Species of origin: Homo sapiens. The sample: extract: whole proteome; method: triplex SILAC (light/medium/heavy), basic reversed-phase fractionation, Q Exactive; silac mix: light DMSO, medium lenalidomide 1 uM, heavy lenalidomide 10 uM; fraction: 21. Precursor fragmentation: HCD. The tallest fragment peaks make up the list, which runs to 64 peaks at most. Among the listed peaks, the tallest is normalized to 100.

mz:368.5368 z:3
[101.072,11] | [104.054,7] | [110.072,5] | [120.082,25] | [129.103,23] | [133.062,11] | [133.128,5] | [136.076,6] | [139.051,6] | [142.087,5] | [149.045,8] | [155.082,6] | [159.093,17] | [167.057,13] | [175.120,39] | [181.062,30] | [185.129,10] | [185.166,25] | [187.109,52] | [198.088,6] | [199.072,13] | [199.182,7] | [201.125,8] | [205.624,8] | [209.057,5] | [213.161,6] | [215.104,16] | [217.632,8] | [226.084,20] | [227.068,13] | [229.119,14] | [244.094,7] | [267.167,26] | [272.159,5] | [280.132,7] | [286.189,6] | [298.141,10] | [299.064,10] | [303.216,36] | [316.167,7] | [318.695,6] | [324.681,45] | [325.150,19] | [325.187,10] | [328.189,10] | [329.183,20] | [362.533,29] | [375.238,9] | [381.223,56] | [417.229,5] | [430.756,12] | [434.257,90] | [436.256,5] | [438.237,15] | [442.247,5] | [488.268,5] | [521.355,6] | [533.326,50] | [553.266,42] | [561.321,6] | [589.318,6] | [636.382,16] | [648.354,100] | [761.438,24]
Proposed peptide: QDVIDVMKR
Chance of being right: 99%
Precursor mass error: +7.3 ppm
Matched intensity: 71%
Cleavages seen: 8 of 8
Source protein: E3 ubiquitin-protein ligase TRIM22 (TRIM22, Q8IYM9)
Location: 250-258
Measured neutral mass: 1102.589 Da
Annotated peaks: a1 at 101.07, imm M at 104.05, y1 at 175.12, internal VI-28 at 185.17, internal DV-28 at 187.11, internal ID-28 at 201.13, internal VI at 213.16, internal DV at 215.10, y3^2 at 217.63, b2-18 at 226.08, b2-17 at 227.07, internal ID at 229.12, b2 at 244.09, y4^2 at 267.17, y2-17 at 286.19, y2 at 303.22, y5-17^2 at 316.17, y5^2 at 324.68, b3-18 at 325.15, internal DVI at 328.19, prec-18^3 at 362.53, y6^2 at 381.22, y3-17 at 417.23, y7^2 at 430.76, y3 at 434.26, b4-18 at 438.24, y8^2 at 488.27, y4 at 533.33, b5-18 at 553.27, y5 at 648.35, y6 at 761.44